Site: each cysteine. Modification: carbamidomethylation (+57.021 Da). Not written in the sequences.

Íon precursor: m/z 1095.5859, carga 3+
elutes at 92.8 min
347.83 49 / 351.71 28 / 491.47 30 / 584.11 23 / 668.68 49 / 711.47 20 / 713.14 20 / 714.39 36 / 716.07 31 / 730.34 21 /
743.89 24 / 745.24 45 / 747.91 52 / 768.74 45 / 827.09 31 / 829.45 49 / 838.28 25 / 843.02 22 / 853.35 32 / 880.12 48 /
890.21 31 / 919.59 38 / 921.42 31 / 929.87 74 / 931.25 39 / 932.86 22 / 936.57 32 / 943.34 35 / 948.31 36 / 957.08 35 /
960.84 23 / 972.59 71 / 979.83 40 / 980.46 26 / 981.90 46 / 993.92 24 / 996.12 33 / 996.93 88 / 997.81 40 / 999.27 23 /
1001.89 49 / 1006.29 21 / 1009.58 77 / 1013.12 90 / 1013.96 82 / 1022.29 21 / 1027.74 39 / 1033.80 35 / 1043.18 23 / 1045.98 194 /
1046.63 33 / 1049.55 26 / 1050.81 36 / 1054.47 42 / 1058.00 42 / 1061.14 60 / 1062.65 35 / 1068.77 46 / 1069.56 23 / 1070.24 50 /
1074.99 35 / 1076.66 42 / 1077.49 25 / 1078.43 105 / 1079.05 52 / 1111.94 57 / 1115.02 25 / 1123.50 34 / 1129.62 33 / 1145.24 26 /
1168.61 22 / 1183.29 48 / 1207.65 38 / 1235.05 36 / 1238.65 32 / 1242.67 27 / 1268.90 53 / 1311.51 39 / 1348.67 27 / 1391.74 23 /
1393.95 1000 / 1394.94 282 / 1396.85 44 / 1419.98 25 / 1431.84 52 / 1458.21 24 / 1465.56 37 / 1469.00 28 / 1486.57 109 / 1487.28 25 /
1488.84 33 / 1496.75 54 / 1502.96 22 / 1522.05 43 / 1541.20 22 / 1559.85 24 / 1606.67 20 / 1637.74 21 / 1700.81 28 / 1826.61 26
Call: ELAGQPDVDGFLVGGASLKPEFIDIINAATVK
How sure: 0.90
Lower-ranked matches: -
Modified residues: none
Chemical formula: C149H238N36O47
Calculated monoisotopic mass: 3283.7340 Da
Matched intensity: 30%
Cleavages seen: 8 of 31
Stretches of unproven order: E1-L2, G4-Q5, P6-D7, V8-F11, V13-A16, S17-D24, I25-K32
Fragment matches: 829.45: y8, 880.12: y16^2, 1022.29: y20^2, 1078.43: y21^2, 1393.95: y27^2, 1486.57: y29^2, 1522.05: y30^2, 711.47: b7, 1129.62: b11, 1242.67: b12, 1013.12: y20-18^2

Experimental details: The digest was prepared with trypsin. Precursors were fragmented using CID. MS2 resolution: low (0.5 m/z tolerance).